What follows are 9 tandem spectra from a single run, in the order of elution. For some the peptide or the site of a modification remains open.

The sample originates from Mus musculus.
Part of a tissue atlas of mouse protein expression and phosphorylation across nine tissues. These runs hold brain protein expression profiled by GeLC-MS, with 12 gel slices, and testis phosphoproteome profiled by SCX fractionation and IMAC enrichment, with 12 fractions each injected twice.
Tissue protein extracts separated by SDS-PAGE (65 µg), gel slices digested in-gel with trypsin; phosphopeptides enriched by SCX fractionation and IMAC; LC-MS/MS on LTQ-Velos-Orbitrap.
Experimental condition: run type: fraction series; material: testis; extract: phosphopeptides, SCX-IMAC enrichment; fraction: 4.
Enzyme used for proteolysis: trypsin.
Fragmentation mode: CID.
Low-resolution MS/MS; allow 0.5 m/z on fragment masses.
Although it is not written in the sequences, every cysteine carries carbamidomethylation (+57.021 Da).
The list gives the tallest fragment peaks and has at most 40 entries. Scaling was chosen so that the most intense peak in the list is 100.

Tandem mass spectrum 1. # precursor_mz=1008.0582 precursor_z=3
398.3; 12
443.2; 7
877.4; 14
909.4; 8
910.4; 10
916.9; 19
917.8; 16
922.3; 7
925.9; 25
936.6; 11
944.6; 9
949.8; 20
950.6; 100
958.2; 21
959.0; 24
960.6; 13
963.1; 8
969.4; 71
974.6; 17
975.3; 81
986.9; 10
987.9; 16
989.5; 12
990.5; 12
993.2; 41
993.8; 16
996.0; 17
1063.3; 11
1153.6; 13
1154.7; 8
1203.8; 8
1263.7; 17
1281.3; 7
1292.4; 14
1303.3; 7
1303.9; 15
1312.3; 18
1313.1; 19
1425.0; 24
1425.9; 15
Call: ASS[Phospho]CETYEYPARGSGESASWS[Phospho]AEPPGK at M+1
P(correct): 30%
Other candidates: AS[Phospho]SCETYEYPARGSGESASWS[Phospho]AEPPGK at M+1 (30%); ASS[Phospho]CETYEYPARGSGESAS[Phospho]WSAEPPGK at M+1 (5%); AS[Phospho]SCETYEYPARGSGESAS[Phospho]WSAEPPGK at M+1 (5%)
Too few site-determining ions to place the modification firmly.
Measured neutral mass: 3021.153 Da (M+1 peak)
Explained peaks, assuming the first: y4 (398.3); y17(2+) (877.4); b8-H3PO4 (910.4); y18-H2O(2+) (916.9); y25-H3PO4(3+) (922.3); y18(2+) (925.9); parent-H3PO4(3+) (975.3); b19-H3PO4(2+) (986.9); y21(2+) (1153.6); b23-H3PO4(2+) (1263.7); b23-H2O(2+) (1303.3); b24-H3PO4(2+) or b23(2+) (1312.3)

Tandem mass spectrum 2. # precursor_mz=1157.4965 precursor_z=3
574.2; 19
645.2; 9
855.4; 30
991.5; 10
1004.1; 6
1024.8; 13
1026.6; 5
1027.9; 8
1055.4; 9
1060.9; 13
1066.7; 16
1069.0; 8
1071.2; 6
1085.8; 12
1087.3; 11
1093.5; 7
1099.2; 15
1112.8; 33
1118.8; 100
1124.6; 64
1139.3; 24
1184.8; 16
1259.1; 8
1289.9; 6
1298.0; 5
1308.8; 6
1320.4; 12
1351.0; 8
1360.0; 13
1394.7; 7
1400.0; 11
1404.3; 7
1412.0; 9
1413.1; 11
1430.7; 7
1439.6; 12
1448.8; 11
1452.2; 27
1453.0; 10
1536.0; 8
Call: SS[Phospho]PQSPSPSS[Phospho]PNGTQSTHESPFTEPIAPQSSR at M+1
P(correct): 10%
Other candidates: SS[Phospho]PQSPSPSSPNGTQSTHES[Phospho]PFTEPIAPQSSR at M+1 (10%); SSPQS[Phospho]PSPSS[Phospho]PNGTQSTHESPFTEPIAPQSSR at M+1 (10%); SSPQS[Phospho]PSPSSPNGTQSTHES[Phospho]PFTEPIAPQSSR at M+1 (5%)
Too few site-determining ions to place the modification firmly.
Measured neutral mass: 3469.468 Da (M+1 peak)
Explained peaks, assuming the first: y5 (574.2); y6 (645.2); y8 (855.4); b10-H3PO4 (1004.1); b20(2+) (1071.2); parent-H3PO4(3+) (1124.6); y22(2+) (1184.8); y25(2+) (1360.0); y26-H2O(2+) (1394.7); b27-H3PO4(2+) (1400.0); b26(2+) (1413.1); b27-H2O(2+) (1439.6); b27(2+) (1448.8); y27(2+) (1452.2)

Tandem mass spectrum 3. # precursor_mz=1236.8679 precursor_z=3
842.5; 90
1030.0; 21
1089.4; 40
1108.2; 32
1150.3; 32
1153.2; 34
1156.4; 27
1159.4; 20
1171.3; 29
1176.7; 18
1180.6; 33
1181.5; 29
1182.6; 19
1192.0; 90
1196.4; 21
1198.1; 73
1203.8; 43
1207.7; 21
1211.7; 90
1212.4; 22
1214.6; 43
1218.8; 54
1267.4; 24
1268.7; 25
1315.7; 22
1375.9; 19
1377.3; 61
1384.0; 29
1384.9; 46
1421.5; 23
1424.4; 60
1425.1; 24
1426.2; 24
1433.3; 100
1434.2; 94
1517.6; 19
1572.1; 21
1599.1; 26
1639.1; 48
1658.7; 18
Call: EIFQYTHQTLES[Phospho]DS[Phospho]EDEVQSPQIPAELPCR at M+2
P(correct): 5%
Other candidates: EIFQYT[Phospho]HQTLES[Phospho]DSEDEVQSPQIPAELPCR at M+2 (5%); EIFQYTHQTLES[Phospho]DSEDEVQS[Phospho]PQIPAELPCR at M+2 (5%); EIFQYT[Phospho]HQTLESDS[Phospho]EDEVQSPQIPAELPCR at M+2 (5%)
Too few site-determining ions to place the modification firmly.
Measured neutral mass: 3707.582 Da (M+2 peak)
Explained peaks, assuming the first: y7 (842.5); b18(2+) (1156.4); y19(2+) (1159.4); y10 (1180.6); y10 M+1 (1181.5); parent-H3PO4(3+) (1203.8); y11 (1267.4); b23-H3PO4(2+) (1384.0); b23(2+) (1433.3); b25(2+) (1517.6)

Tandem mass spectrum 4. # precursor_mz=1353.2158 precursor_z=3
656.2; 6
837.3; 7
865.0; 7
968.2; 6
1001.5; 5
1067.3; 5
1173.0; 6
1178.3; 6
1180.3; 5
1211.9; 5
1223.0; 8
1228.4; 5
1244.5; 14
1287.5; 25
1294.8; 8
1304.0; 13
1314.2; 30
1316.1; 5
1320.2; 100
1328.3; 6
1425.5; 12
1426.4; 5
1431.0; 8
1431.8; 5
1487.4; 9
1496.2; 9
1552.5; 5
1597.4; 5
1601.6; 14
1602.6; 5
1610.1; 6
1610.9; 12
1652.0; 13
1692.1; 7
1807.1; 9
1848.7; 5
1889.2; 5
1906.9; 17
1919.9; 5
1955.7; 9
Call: IDEPNTPYHNMIGDDEDAYSDS[Phospho]EGNEVMT[Phospho]PDILAK at M+2
P(correct): 20%
Other candidates: IDEPNTPYHNMIGDDEDAYS[Phospho]DSEGNEVMT[Phospho]PDILAK at M+2 (20%); IDEPNT[Phospho]PYHNMIGDDEDAYSDSEGNEVMT[Phospho]PDILAK at M+2 (15%); IDEPNTPYHNMIGDDEDAY[Phospho]SDSEGNEVMT[Phospho]PDILAK at M+2 (15%)
Too few site-determining ions to place the modification firmly.
Measured neutral mass: 4056.626 Da (M+2 peak)
Explained peaks, assuming the first: y6 (656.2); y7 (837.3); y8 (968.2); y18-H3PO4(2+) (1001.5); y10-H2O (1178.3); y22(2+) (1287.5); y23(2+) (1316.1); parent-H3PO4(3+) (1320.2); b12 (1425.5); b12 M+1 (1426.4); b25(2+) (1431.0); y13 (1496.2); b14 (1597.4); b28-NH3(2+) or b28-H2O(2+) (1601.6); b28(2+) (1610.1); b29-H3PO4(2+) (1652.0); b31(2+) (1807.1); b33(2+) (1919.9); b34(2+) (1955.7)

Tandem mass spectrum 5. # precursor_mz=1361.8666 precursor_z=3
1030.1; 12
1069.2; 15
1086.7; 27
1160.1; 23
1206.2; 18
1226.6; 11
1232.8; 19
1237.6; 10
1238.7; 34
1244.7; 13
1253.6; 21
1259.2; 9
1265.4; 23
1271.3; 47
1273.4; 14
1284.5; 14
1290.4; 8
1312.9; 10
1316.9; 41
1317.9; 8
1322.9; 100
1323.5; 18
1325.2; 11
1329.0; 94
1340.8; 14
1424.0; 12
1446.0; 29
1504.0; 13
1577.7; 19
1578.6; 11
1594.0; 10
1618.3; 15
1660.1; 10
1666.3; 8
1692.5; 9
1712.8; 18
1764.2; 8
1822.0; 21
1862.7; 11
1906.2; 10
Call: AAEPASS[Phospho]S[Phospho]DTDDDDNLFLTQHDPQDMDLCSQLENK at M+1
P(correct): 20%
Other candidates: AAEPAS[Phospho]SS[Phospho]DTDDDDNLFLTQHDPQDMDLCSQLENK at M+1 (20%); AAEPAS[Phospho]S[Phospho]SDTDDDDNLFLTQHDPQDMDLCSQLENK at M+1 (20%); AAEPAS[Phospho]SSDT[Phospho]DDDDNLFLTQHDPQDMDLCSQLENK at M+1 (10%)
Too few site-determining ions to place the modification firmly.
Measured neutral mass: 4082.578 Da (M+1 peak)
Explained peaks, assuming the first: y17(2+) (1030.1); y18(2+) (1086.7); y19(2+) (1160.1); y10 (1237.6); y32-H3PO4(3+) or y31(3+) (1238.7); b22(2+) (1253.6); y32(3+) (1271.3); y21(2+) (1273.4); b24-H3PO4(2+) (1316.9); parent-H3PO4(3+) (1329.0); b25(2+) (1424.0); y24(2+) (1446.0); y25(2+) (1504.0); y13 (1577.7); y13 M+1 (1578.6); y14 (1692.5); b33-H3PO4(2+) (1862.7); y32(2+) (1906.2)

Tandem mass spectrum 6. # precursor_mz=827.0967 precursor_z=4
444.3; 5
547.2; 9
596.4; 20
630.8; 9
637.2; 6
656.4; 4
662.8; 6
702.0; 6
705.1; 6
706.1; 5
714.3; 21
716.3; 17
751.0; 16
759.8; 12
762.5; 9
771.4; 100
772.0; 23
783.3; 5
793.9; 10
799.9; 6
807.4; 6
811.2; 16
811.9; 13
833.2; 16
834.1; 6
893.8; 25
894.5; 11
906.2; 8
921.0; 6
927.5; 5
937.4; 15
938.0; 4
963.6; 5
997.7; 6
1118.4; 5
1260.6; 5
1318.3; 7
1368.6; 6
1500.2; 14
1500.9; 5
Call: GGEATWS[Phospho]GSEFEISFPDS[Phospho]PGAQAQADHLPR at M+1
P(correct): 35%
Other candidates: GGEATWSGS[Phospho]EFEISFPDS[Phospho]PGAQAQADHLPR at M+1 (30%); GGEAT[Phospho]WSGSEFEISFPDS[Phospho]PGAQAQADHLPR at M+1 (25%)
Too few site-determining ions to place the modification firmly.
Protein: Golgi reassembly-stacking protein 1 (Gorasp1, Q91X51) | Measured neutral mass: 3304.358 Da (M+1 peak)
Explained peaks, assuming the first: y16(3+) (596.4); y12(2+) (630.8); y5 (637.2); y13(2+) (714.3); b13(2+) (716.3); b14(2+) (759.8); y15-H3PO4(2+) (771.4); y14(2+) (772.0); b15(2+) or b16-H3PO4(2+) (833.2); y16(2+) (893.8); y17(2+) (937.4); y26(3+) (997.7); y12 (1260.6); b12 (1318.3)

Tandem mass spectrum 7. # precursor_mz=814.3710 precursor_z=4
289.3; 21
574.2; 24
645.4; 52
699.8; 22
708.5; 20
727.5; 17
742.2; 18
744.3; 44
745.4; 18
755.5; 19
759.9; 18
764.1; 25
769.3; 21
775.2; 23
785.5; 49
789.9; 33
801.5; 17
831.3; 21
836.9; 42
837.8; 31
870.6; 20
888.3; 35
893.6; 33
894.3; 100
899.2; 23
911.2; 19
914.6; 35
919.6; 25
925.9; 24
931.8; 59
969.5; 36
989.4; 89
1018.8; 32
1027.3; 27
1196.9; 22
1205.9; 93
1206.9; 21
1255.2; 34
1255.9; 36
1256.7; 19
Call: VTFLIGDSMS[Phospho]PDS[Phospho]DTELRSQAVVDQINR at M+1
P(correct): 25%
Other candidates: VTFLIGDS[Phospho]MS[Phospho]PDSDTELRSQAVVDQINR at M+1 (15%); VTFLIGDSMS[Phospho]PDSDT[Phospho]ELRSQAVVDQINR at M+1 (10%); VTFLIGDSMS[Phospho]PDSDTELRS[Phospho]QAVVDQINR at M+1 (10%)
Too few site-determining ions to place the modification firmly.
Measured neutral mass: 3253.455 Da (M+1 peak)
Explained peaks, assuming the first: y2 (289.3); b5 (574.2); y5 (645.4); y12(2+) (699.8); y18(3+) (708.5); y6-NH3 (727.5); y6 (744.3); y6 M+1 (745.4); y19(3+) or b14-H3PO4(2+) (764.1); parent-H3PO4(4+) (789.9); y21(3+) (836.9); y23(3+) (894.3); y8 (914.6); b16-H2O(2+) (919.6); y24(3+) (931.8); y25(3+) (969.5); y26(3+) (1018.8); b21-H2O(2+) (1196.9); b21(2+) (1205.9); b22(2+) or b23-H3PO4(2+) (1255.9)

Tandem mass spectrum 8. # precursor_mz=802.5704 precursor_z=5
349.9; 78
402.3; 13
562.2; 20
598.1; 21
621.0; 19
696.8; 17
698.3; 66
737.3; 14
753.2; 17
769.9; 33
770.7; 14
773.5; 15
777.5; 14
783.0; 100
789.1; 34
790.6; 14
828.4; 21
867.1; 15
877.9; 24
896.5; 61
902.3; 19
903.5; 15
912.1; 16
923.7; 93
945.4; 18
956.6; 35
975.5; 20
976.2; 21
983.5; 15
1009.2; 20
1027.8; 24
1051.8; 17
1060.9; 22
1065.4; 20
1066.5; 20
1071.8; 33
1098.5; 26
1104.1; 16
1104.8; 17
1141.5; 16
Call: LQDISELLATGVGLS[Phospho]DS[Phospho]EVEPDGEHNTTELPQAVAGR at M+1
P(correct): 30%
Other candidates: LQDISELLAT[Phospho]GVGLSDS[Phospho]EVEPDGEHNTTELPQAVAGR at M+1 (15%); LQDIS[Phospho]ELLATGVGLSDS[Phospho]EVEPDGEHNTTELPQAVAGR at M+1 (10%); LQDISELLAT[Phospho]GVGLS[Phospho]DSEVEPDGEHNTTELPQAVAGR at M+1 (10%)
Too few site-determining ions to place the modification firmly.
Measured neutral mass: 4007.816 Da (M+1 peak)
Explained peaks, assuming the first: y7(2+) (349.9); y4 (402.3); y7 (698.3); parent-H3PO4(5+) (783.0); y15(2+) (790.6); y17(2+) (896.5); y25(3+) (923.7); y26(3+) (956.6); b9 (983.5); y28(3+) (1009.2); b11 (1141.5)

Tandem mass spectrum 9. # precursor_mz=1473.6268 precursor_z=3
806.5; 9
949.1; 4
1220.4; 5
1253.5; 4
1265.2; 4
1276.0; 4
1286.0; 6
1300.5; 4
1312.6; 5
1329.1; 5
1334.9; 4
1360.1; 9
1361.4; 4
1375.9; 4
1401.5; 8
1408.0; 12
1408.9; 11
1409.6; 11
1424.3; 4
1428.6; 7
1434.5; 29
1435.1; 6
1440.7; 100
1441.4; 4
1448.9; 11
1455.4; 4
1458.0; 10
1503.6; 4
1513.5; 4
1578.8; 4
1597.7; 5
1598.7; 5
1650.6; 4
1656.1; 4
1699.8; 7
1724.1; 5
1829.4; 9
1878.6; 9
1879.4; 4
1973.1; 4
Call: TSEFPTPLFSGPLEPVACGS[Phospho]VISEGS[Phospho]PLTEQEESSPSHDR at M+1
P(correct): 30%
Other candidates: TSEFPTPLFSGPLEPVACGSVIS[Phospho]EGS[Phospho]PLTEQEESSPSHDR at M+1 (25%); TSEFPTPLFSGPLEPVACGSVISEGS[Phospho]PLTEQEESS[Phospho]PSHDR at M+1 (10%); TSEFPTPLFSGPLEPVACGS[Phospho]VIS[Phospho]EGSPLTEQEESSPSHDR at M+1 (5%)
Too few site-determining ions to place the modification firmly.
Measured neutral mass: 4417.859 Da (M+1 peak)
Explained peaks, assuming the first: y14(2+) (806.5); y11 (1300.5); y24(2+) (1360.1); y12 (1401.5); y25(2+) (1409.6); parent-H3PO4(3+) (1440.7); y26(2+) (1458.0); b14 (1503.6); y27-H2O(2+) (1513.5); y29-H3PO4(2+) (1578.8); y31-H3PO4(2+) (1650.6); y30(2+) (1656.1); y32-H3PO4(2+) (1724.1); y34-H3PO4(2+) (1829.4); y34(2+) (1878.6)